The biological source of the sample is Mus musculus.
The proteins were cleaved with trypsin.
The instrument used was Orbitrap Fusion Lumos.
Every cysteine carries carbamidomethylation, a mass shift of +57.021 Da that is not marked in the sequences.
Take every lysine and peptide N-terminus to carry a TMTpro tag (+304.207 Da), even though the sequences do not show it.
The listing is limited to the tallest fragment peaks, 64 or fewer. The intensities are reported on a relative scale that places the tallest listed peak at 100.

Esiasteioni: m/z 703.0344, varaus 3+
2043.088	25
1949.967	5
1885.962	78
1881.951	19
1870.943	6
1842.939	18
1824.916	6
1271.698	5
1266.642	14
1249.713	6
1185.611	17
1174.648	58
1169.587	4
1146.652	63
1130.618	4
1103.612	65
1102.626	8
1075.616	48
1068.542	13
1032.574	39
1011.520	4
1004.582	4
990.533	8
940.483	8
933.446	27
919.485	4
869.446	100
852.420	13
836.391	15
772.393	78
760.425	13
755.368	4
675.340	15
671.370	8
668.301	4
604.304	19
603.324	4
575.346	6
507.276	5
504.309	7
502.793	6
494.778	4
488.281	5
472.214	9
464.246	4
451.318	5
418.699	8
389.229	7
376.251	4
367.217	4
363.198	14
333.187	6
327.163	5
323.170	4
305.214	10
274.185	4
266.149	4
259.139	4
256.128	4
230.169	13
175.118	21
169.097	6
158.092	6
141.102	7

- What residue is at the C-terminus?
  Arginine, R.

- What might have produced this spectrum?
  RNTTPTGAAPPAGM(ox)TSTR [99%]

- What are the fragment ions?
  y1-NH3 158.092 | y1 175.118 | internal PTG 256.128 | y2-NH3 259.139 | internal APP 266.149 | tag ion 305.214 | internal PPAG 323.170 | internal PTGA 327.163 | y3 363.198 | b4(2+) 389.229 | y8(2+) 418.699 | y4 464.246 | b6(2+) 488.281 | y6-CH4SO 604.304 | y6 668.301 | y7-CH4SO 675.340 | b4-NH3 760.425 | y8-CH4SO 772.393 | y8 836.391 | y9-CH4SO 869.446 | y9 933.446 | y10-CH4SO 940.483 | a7 1004.582 | y11-CH4SO 1011.520 | b7 1032.574 | y12-CH4SO 1068.542 | a8 1075.616 | b8 1103.612 | a9 1146.652 | y13-CH4SO 1169.587 | b9 1174.648 | y14-CH4SO 1266.642 | b10 1271.698

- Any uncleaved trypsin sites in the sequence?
  Missed sites: 1, after R1.

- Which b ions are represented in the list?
  b4, b6, b7, b8, b9 and b10.

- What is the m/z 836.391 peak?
  That peak, m/z 836.391, is y8: the last 8 residues (PAGMTSTR), charge 1+.

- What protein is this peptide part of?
  Microtubule-associated protein 4 (Map4, P27546), residues 844 to 861.